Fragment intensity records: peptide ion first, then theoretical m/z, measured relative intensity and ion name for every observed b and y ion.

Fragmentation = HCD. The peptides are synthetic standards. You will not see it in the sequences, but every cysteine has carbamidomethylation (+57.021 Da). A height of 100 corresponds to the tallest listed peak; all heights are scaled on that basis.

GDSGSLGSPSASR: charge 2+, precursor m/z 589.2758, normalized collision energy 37
173.056 7 b2
175.119 14 y1
260.088 6 b3
262.151 3 y2
317.109 6 b4
404.141 4 b5
517.273 46 y5
604.305 22 y6
661.326 100 y7
774.410 33 y8
861.442 18 y9
918.464 10 y10

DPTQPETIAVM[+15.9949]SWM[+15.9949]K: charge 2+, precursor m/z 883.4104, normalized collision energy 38
147.113 35 y1
213.087 100 b2
294.148 45 y2
314.135 89 b3
442.193 28 b4
567.260 28 y4
714.295 15 y5
884.400 17 y7

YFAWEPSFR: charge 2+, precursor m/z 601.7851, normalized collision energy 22
175.119 1 y1
311.139 70 b2
318.161 1 y5++
322.187 1 y2
382.176 38 b3
409.219 1 y3
411.201 3 y6++
446.719 7 y7++
506.272 51 y4
520.253 7 y8++
568.255 8 b4
635.315 40 y5
697.298 10 b5
794.351 1 b6
821.394 49 y6
892.431 100 y7
1028.451 1 b8
1039.500 6 y8

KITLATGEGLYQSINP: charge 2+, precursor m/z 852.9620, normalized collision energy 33
116.071 65 y1
230.114 81 y2
242.186 11 b2
343.234 10 b3
430.230 5 y4
436.248 5 b9++
456.318 17 b4
492.790 7 b10++
527.355 25 b5
558.288 2 y5
574.322 3 b11++
628.403 19 b6
638.351 3 b12++
681.867 12 b13++
685.424 6 b7
721.352 3 y6
814.467 24 b8
871.488 35 b9
984.572 100 b10
1020.500 4 y9
1147.636 47 b11
1275.694 14 b12
1362.726 11 b13
1475.810 4 b14

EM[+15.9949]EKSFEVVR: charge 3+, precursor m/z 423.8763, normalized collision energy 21
175.119 16 y1
187.132 12 y3++
251.653 3 y4++
274.187 44 y2
277.085 2 b2
325.187 7 y5++
368.703 3 y6++
373.256 100 y3
384.665 1 b6++
432.751 18 y7++
449.187 2 b7++
497.272 42 y8++
502.298 81 y4
570.790 9 y9++
649.367 8 y5
736.399 6 y6
897.366 1 b7